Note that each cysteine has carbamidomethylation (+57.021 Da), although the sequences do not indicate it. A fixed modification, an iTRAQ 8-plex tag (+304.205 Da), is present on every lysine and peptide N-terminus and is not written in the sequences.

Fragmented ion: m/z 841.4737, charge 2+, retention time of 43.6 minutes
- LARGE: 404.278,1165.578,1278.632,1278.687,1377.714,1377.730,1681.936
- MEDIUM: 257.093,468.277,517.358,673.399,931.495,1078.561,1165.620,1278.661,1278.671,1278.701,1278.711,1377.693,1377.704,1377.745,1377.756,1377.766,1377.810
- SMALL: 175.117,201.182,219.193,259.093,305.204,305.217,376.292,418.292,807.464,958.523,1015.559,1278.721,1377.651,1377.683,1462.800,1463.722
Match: VISFEEQVASIR
Estimated confidence: 99%
Elemental formula: C68[13C]7H124N19[15N]O23; Calculated monoisotopic mass: 1680.9353 Da; Mass error: -1.5 ppm; Intensity explained: 43%; Bond coverage: 6 of 11; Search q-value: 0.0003; Protein: COP9 signalosome complex subunit 4 (COPS4, A0ABI7Y5P5); Protein's organism: Felis catus; Neutral mass: 1680.933 Da
What each peak is: y1 175.117 | a1 376.292 | b1 404.278 | b2 517.358 | y6 673.399 | y8 931.495 | y9 1078.561 | y10 1165.578 | y11 1278.671 | b10-NH3 1377.714 | p 1681.936

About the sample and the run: Species sampled: Felis catus. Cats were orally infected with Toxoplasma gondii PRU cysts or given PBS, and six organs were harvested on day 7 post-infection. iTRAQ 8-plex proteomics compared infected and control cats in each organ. Protease: trypsin. Measured on TripleTOF 5600.